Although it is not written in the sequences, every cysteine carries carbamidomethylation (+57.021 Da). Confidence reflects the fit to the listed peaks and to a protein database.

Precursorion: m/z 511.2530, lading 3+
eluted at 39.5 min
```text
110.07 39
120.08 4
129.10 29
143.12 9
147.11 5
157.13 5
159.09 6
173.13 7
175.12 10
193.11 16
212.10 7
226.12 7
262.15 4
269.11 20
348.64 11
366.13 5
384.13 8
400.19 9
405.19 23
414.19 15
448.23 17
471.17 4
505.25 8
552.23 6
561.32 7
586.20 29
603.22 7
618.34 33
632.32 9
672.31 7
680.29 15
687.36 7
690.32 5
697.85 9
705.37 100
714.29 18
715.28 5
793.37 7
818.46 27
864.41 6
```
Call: HMDSDKLSGLWSR
Certainty: almost certain, 99%
Modified residues: none | Formula: C65H102N20O21S | Calculated monoisotopic mass: 1530.7249 Da | Mass error: +8.0 ppm | Share of listed intensity explained: 72% | Backbone bonds with an ion: 12 of 12 | Protein: Torsin-1A-interacting protein 2 (TOR1AIP2, Q8NFQ8) | Location: 437-449 | Organism: Homo sapiens | Order not shown by the fragments: none
Peak assignments:
```text
110.07 39 = Imm-H
120.08 4 = ?
129.10 29 = ?
143.12 9 = ?
147.11 5 = ?
157.13 5 = ?
159.09 6 = Imm-W
173.13 7 = ?
175.12 10 = y1
193.11 16 = ?
212.10 7 = ?
226.12 7 = ?
262.15 4 = y2
269.11 20 = b2
348.64 11 = b6-H2O++
366.13 5 = b3-H2O
384.13 8 = b3
400.19 9 = ?
405.19 23 = b7-H2O++
414.19 15 = b7++
448.23 17 = y3
471.17 4 = b4
505.25 8 = precursor-H2O+++
552.23 6 = ?
561.32 7 = y4
586.20 29 = b5
603.22 7 = ?
618.34 33 = y5
632.32 9 = y11++
672.31 7 = ?
680.29 15 = ?
687.36 7 = y6-H2O
690.32 5 = ?
697.85 9 = y12++
705.37 100 = y6
714.29 18 = b6
715.28 5 = ?
793.37 7 = ?
818.46 27 = y7
864.41 6 = ?
```

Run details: Species: Homo sapiens. Fragmentation mode: HCD.